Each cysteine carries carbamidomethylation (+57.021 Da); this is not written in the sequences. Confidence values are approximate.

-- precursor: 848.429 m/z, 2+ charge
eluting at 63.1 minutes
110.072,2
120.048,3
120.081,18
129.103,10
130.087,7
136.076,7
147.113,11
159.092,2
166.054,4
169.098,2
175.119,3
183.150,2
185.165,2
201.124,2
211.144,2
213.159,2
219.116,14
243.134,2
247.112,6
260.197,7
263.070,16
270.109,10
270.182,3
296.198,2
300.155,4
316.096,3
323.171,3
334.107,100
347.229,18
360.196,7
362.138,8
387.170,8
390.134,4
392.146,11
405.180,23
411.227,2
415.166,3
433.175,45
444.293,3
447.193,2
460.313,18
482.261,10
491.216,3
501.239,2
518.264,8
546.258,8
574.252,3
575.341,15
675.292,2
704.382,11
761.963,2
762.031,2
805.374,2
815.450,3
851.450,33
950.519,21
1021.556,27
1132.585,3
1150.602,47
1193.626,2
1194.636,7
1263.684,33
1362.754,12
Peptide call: ADM(+15.99)VIEAVFEDLSLK (99%)
Mods: oxidation on M3 | Bond coverage: 12 of 14 | Source protein: Trifunctional enzyme subunit alpha, mitochondrial (HADHA, P40939) | Position in protein: 441-455 | Organism: Homo sapiens | Measured neutral mass: 1694.843 Da | Stretches of unproven order: A1-M3
Ion assignments: 120.081 imm(F), 129.103 y1-H2O, 130.087 y1-NH3, 147.113 y1, 185.165 internal VI-CO, 201.124 internal LS, 213.159 internal VI, 219.116 internal M(+15.99)V-CO, 243.134 internal IE, 247.112 internal M(+15.99)V, 260.197 y2, 263.070 internal DM(+15.99), 270.109 b3-CH4SO, 300.155 internal EAV, 316.096 b3-H2O, 334.107 b3, 347.229 y3, 360.196 internal M(+15.99)VI, 362.138 internal DM(+15.99)V, 392.146 internal FED, 405.180 a4, 415.166 b4-H2O, 433.175 b4, 460.313 y4, 482.261 b5-CH4SO, 491.216 internal VFED, 518.264 a5, 546.258 b5, 575.341 y5, 704.382 y6, 851.450 y7, 950.519 y8, 1021.556 y9, 1132.585 y10-H2O, 1150.602 y10, 1263.684 y11, 1362.754 y12

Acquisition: Sample conditions: material: SDS-PAGE gel band of immunoprecipitate; treatment: immunoprecipitation with monoclonal antibody; extract: antibody pull-down, in-gel digest. Proteins were digested with trypsin. The method of fragmentation was HCD.